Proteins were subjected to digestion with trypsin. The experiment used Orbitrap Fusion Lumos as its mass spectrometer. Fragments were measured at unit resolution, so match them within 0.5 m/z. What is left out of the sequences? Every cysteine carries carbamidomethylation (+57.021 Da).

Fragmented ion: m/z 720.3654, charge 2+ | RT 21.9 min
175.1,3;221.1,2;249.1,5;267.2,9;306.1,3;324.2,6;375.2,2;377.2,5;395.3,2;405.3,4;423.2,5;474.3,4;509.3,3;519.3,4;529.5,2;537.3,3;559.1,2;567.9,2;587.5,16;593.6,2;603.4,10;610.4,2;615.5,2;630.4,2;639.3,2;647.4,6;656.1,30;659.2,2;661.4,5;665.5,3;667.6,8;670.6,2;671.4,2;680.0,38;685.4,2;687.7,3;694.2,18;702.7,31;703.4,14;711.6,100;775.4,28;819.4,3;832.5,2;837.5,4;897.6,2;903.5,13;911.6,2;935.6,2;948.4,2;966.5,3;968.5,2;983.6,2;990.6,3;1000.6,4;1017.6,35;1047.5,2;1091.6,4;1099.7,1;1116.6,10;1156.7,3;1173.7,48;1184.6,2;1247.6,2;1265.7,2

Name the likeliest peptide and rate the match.
EHGVNKGDEVSLR
Reliability: very strong, 99%

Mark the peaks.
711.6: precursor-H2O^2+
1173.7: y11
1017.6: y9
656.1: y12^2+
775.4: y7
587.5: y11^2+
903.5: y8
1116.6: y10
603.4: y5
267.2: b2
324.2: b3
647.4: b6-H2O
423.2: b4
249.1: b2-H2O
1000.6: y9-NH3
474.3: y4
405.3: b4-H2O
519.3: b5-H2O
837.5: b8
306.1: b3-H2O
537.3: b5
1156.7: y11-NH3
966.5: b9
819.4: b8-H2O
175.1: y1
665.5: b6
1265.7: b12
395.3: a4
375.2: y3
948.4: b9-H2O
1047.5: b10-H2O
1247.6: b12-H2O

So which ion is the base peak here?
Assignment for m/z 711.6: precursor-H2O^2+, i.e. the whole peptide after loss of water.

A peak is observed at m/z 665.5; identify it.
m/z 665.5 is due to b6, that is, the first 6 residues (EHGVNK), charge 1+.

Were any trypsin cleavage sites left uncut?
Uncut after K6; total 1.